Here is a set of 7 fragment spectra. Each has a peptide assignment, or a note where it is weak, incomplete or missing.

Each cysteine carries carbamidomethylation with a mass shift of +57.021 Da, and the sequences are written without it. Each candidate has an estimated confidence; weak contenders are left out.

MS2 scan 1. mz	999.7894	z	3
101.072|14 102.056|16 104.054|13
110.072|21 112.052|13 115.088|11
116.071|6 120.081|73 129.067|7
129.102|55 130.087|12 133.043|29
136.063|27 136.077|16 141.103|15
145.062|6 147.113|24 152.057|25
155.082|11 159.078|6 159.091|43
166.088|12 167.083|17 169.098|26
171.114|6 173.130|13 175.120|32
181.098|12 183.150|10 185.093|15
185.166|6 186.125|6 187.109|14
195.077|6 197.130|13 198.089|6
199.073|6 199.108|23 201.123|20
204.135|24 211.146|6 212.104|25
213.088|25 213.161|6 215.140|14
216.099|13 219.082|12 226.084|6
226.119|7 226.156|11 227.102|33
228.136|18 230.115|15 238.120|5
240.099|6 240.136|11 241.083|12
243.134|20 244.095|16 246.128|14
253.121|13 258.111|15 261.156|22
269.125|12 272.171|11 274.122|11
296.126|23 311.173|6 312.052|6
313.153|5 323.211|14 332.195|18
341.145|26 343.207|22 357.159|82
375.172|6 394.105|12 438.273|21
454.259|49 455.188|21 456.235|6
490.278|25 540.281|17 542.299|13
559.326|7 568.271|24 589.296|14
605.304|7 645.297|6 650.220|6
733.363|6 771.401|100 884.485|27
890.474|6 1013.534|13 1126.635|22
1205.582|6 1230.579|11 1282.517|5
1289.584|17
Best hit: SGAPTSNEDSGDTVCLT(ph)VLEIPDQNLGK
Probability: 25%
Lower-ranked matches: SGAPTS(ph)NEDSGDTVCLTVLEIPDQNLGK, 25%; SGAPTSNEDS(ph)GDTVCLTVLEIPDQNLGK, 15%; SGAPT(ph)SNEDSGDTVCLTVLEIPDQNLGK, 15%; another sequence or form, 20%
Peak assignments (first sequence): [(771.401, "y7"), (129.102, "y1-H2O"), (133.043, "Imm-C(cam)"), (884.485, "y8"), (147.113, "y1"), (204.135, "y2"), (1126.635, "y10"), (102.056, "Imm-E"), (187.109, "y2-NH3"), (101.072, "Imm-Q"), (1013.534, "y9"), (216.099, "b3"), (542.299, "y5-NH3"), (130.087, "y1-NH3"), (559.326, "y5"), (186.125, "y2-H2O"), (145.062, "b2"), (198.089, "b3-H2O"), (313.153, "b4")]

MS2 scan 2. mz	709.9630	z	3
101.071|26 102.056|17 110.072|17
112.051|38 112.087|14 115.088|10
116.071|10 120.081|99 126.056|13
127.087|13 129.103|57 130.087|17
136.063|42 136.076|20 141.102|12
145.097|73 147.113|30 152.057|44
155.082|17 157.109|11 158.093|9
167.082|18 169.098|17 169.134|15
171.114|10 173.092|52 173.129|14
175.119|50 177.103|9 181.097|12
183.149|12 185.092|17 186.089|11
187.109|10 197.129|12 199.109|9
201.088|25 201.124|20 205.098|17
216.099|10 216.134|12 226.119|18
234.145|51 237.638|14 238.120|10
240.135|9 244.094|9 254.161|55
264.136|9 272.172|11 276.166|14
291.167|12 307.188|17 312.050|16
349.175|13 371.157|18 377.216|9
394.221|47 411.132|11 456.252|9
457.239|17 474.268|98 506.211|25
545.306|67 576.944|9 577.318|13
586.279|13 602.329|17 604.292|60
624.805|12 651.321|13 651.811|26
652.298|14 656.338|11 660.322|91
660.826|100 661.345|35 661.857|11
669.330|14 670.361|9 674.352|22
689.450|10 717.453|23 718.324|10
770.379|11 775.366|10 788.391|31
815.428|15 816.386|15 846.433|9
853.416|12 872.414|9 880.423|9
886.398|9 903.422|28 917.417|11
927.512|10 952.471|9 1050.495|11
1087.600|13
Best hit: TANS(ph)SRST(ph)LFDNEAPTTR
Probability: 20%
Lower-ranked matches: TANS(ph)SRS(ph)TLFDNEAPTTR, 15%; TANSS(ph)RST(ph)LFDNEAPTTR, 15%; TANSS(ph)RS(ph)TLFDNEAPTTR, 15%; another sequence or form, 35%
Peak assignments (first sequence): [(120.081, "Imm-F"), (474.268, "y4"), (145.097, "a2"), (545.306, "y5"), (173.092, "b2"), (175.119, "y1"), (788.391, "y7"), (903.422, "y8"), (674.352, "y6"), (155.082, "b2-H2O"), (457.239, "y4-NH3"), (102.056, "Imm-E"), (112.087, "Imm-R-NH3"), (276.166, "y2"), (237.638, "y4²⁺"), (157.109, "y1-H2O"), (1050.495, "y9"), (656.338, "y6-H2O"), (770.379, "y7-H2O"), (886.398, "y8-NH3"), (377.216, "y3"), (158.093, "y1-NH3"), (456.252, "y4-H2O")]

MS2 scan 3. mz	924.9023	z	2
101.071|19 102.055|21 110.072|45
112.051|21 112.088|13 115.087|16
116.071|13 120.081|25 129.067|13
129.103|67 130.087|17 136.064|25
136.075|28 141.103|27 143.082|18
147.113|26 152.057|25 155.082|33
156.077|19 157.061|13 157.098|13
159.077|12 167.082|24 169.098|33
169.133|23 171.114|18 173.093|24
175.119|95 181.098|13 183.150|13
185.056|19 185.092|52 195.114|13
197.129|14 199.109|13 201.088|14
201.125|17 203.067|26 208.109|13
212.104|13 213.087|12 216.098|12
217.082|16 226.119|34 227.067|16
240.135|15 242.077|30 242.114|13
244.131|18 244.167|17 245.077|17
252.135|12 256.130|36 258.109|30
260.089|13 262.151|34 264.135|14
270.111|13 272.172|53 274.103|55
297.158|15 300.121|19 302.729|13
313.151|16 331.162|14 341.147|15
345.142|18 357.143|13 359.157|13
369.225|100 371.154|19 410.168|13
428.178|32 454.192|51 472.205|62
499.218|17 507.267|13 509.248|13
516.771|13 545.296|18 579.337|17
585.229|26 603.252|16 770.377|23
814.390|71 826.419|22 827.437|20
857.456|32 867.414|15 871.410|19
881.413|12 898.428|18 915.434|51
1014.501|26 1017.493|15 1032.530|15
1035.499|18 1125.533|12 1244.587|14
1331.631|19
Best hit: (ac)-AAADTMLHQASSSS(ph)PPR
Probability: 60%
Lower-ranked matches: (ac)-AAADTMLHQAS(ph)SSSPPR, 15%; (ac)-AAADTMLHQASS(ph)SSPPR, 10%; (ac)-AAADTMLHQASSS(ph)SPPR, 5%
Species: Neurospora crassa
Peak assignments (first sequence): [(369.225, "y3"), (175.119, "y1"), (472.205, "b5"), (272.172, "y2"), (185.092, "b2"), (454.192, "b5-H2O"), (110.072, "Imm-H"), (256.130, "b3"), (258.109, "int AAD"), (585.229, "b6-H2O"), (167.082, "b2-H2O"), (770.377, "y8-H3PO4"), (101.071, "Imm-Q"), (371.154, "b4"), (1035.499, "y10-H3PO4"), (157.098, "a2"), (112.088, "Imm-R-NH3"), (359.157, "int AADT")]

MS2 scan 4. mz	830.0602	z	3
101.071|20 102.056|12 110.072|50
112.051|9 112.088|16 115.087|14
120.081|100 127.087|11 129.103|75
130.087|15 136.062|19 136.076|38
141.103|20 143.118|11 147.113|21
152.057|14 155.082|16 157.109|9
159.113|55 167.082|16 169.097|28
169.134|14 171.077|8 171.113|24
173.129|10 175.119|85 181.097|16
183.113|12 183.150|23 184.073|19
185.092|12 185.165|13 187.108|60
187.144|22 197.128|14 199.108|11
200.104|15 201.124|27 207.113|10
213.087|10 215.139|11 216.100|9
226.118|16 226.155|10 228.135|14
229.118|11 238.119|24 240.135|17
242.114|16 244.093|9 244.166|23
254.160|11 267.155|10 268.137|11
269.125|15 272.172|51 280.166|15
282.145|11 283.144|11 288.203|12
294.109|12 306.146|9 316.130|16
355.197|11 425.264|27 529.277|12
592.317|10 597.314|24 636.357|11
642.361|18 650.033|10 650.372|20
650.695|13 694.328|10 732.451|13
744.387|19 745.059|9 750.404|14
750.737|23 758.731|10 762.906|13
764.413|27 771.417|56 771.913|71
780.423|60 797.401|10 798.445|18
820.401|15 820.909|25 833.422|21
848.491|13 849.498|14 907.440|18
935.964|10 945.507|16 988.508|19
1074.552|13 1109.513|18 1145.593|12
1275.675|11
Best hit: SVVSFAVS(ph)DDQKAEFGVLQEPR
Probability: 75%
Lower-ranked matches: SVVS(ph)FAVSDDQKAEFGVLQEPR, 15%
Species: Neurospora crassa
Peak assignments (first sequence): [(120.081, "Imm-F"), (175.119, "y1"), (780.423, "y7-H2O"), (187.108, "b2"), (159.113, "a2"), (272.172, "y2"), (169.097, "b2-H2O"), (101.071, "Imm-Q"), (798.445, "y7"), (642.361, "y5"), (945.507, "y8"), (112.088, "Imm-R-NH3"), (1074.552, "y9"), (1145.593, "y10"), (529.277, "y4"), (102.056, "Imm-E"), (355.197, "b4-H2O"), (254.160, "y2-H2O"), (797.401, "precursor-H3PO4³⁺"), (935.964, "y17-H3PO4²⁺"), (306.146, "int SFA"), (157.109, "y1-H2O")]

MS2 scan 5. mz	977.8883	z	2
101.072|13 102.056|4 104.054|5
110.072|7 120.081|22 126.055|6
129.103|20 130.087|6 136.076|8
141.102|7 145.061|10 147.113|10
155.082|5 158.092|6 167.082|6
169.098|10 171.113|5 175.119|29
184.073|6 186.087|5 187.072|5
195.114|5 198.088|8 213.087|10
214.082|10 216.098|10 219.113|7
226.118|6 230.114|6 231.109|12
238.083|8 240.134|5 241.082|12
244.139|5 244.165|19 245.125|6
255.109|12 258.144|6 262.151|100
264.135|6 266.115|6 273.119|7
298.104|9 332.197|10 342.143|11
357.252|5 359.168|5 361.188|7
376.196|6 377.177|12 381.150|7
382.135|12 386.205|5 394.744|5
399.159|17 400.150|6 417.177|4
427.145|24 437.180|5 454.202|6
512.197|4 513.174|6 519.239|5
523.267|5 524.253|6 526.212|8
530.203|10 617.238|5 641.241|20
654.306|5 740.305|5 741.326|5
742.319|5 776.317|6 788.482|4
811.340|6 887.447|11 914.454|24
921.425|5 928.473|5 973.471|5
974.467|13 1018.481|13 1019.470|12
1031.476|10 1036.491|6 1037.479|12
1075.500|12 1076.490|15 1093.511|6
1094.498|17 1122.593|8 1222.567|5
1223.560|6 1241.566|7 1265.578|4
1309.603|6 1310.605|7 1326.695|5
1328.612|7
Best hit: SGSQGMS(ph)FGPPTSMFNSR
Probability: 50%
Lower-ranked matches: SGSQGMSFGPPT(ph)SMFNSR, 20%; SGSQGMSFGPPTS(ph)MFNSR, 15%
Species: Neurospora crassa
Peak assignments (first sequence): [(262.151, "y2"), (175.119, "y1"), (120.081, "Imm-F"), (399.159, "b5-H2O"), (1076.490, "y10-NH3"), (101.072, "Imm-Q"), (1018.481, "y9-H2O"), (1075.500, "y10-H2O"), (255.109, "int GSQ-H2O"), (1019.470, "y9-NH3"), (342.143, "b4-H2O"), (145.061, "b2"), (214.082, "b3-H2O"), (530.203, "b6-H2O"), (273.119, "int GSQ"), (1310.605, "y12-H3PO4 isotope"), (1223.560, "y11-NH3"), (1036.491, "y9"), (400.150, "b5-NH3"), (158.092, "y1-NH3"), (1093.511, "y10"), (376.196, "y3"), (1309.603, "y12-H3PO4"), (245.125, "y2-NH3"), (104.054, "Imm-M"), (654.306, "y5"), (523.267, "y4"), (921.425, "y8-H2O"), (359.168, "y3-NH3"), (244.139, "y2-H2O"), (741.326, "y6"), (617.238, "b7-H3PO4"), (1222.567, "y11-H2O"), (417.177, "b5")]

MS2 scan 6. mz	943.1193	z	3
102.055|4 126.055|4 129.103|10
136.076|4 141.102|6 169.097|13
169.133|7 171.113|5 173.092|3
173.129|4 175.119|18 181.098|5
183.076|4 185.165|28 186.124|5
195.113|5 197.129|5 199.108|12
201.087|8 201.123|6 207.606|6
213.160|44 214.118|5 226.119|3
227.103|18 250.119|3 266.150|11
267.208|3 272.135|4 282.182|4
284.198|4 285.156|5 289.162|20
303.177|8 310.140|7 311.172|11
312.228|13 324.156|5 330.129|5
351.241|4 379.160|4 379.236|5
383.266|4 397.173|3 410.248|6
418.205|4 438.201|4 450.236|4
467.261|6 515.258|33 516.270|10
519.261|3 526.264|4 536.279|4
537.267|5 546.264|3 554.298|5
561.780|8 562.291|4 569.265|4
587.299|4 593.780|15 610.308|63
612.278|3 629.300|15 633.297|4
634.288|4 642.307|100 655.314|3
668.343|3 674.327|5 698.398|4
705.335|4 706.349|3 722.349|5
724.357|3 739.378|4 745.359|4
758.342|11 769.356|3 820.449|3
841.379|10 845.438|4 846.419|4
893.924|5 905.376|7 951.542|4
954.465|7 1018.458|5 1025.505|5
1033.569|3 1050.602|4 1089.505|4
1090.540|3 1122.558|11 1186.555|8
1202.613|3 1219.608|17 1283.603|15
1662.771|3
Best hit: VLVANSGPVNVST(ph)PEPPALM(ox)ENPENR
Probability: 75%
Lower-ranked matches: VLVANSGPVNVS(ph)TPEPPALM(ox)ENPENR, 20%
Species: Neurospora crassa
Peak assignments (first sequence): [(642.307, "y11²⁺"), (610.308, "y11-CH4SO²⁺"), (213.160, "b2"), (515.258, "y4"), (185.165, "a2"), (289.162, "y2"), (227.103, "int PE"), (175.119, "y1"), (1219.608, "y11-CH4SO"), (1283.603, "y11"), (593.780, "y10²⁺"), (629.300, "y5"), (312.228, "b3"), (169.097, "int PA"), (199.108, "int PE-CO"), (1122.558, "y10-CH4SO"), (758.342, "y6"), (266.150, "int PPA"), (311.172, "int PVN"), (841.379, "y7-CH4SO"), (1186.555, "y10"), (561.780, "y10-CH4SO²⁺"), (169.133, "int PV-CO"), (954.465, "y8-CH4SO"), (905.376, "y7"), (141.102, "int PA-CO"), (324.156, "int PEP"), (195.113, "int PP"), (1018.458, "y8"), (285.156, "int VAN"), (379.236, "int PPAL"), (214.118, "int VN"), (186.124, "int VN-CO"), (171.113, "int VA"), (1025.505, "y9-CH4SO"), (197.129, "int PV"), (1050.602, "b11"), (633.297, "y11-H2O²⁺"), (383.266, "b4"), (102.055, "Imm-E"), (282.182, "int PAL"), (418.205, "y3"), (272.135, "y2-NH3"), (1089.505, "y9"), (284.198, "int LVA"), (1033.569, "b11-NH3"), (612.278, "y5-NH3"), (655.314, "int PPALM(ox)E")]

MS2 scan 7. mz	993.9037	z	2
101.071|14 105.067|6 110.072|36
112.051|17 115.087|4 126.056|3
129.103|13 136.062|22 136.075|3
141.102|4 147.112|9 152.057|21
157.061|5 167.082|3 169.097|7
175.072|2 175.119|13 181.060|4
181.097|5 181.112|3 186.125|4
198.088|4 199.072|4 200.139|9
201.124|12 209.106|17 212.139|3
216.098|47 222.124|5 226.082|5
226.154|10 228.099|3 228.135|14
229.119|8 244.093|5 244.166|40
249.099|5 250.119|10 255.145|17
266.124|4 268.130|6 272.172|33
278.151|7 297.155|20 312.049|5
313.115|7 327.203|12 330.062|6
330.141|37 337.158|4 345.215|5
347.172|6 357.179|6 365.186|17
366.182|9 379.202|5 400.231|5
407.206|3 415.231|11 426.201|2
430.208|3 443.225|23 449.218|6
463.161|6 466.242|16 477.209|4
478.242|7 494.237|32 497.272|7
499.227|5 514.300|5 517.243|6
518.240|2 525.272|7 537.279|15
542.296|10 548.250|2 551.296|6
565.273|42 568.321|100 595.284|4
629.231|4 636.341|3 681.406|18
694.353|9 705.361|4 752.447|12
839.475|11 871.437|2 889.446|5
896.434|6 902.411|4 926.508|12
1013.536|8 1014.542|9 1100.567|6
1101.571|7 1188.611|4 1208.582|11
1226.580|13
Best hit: DIQHAPGS(ph)NPSS(ph)GFSTPK
Probability: 35%
Lower-ranked matches: DIQHAPGS(ph)NPS(ph)SGFSTPK, 30%; DIQHAPGS(ph)NPSSGFS(ph)TPK, 15%; DIQHAPGS(ph)NPSSGFST(ph)PK, 10%
Species: Neurospora crassa
Peak assignments (first sequence): [(565.273, "b5"), (244.166, "y2"), (110.072, "Imm-H"), (494.237, "b4"), (466.242, "a4"), (537.279, "a5"), (101.071, "Imm-Q"), (129.103, "y1-H2O"), (201.124, "a2"), (327.203, "y3-H2O"), (226.154, "y2-H2O"), (147.112, "y1"), (229.119, "b2"), (357.179, "b3"), (345.215, "y3"), (889.446, "y9-H3PO4"), (705.361, "y7-H3PO4"), (902.411, "b9-H3PO4"), (477.209, "b4-NH3"), (636.341, "y6"), (548.250, "b5-NH3")]

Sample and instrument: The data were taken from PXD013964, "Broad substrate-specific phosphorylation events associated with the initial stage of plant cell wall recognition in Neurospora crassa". Sample origin: Neurospora crassa. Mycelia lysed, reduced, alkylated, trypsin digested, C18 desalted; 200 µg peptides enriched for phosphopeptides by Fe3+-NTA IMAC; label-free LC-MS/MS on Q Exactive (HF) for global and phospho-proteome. The peptides come from proteins digested with trypsin.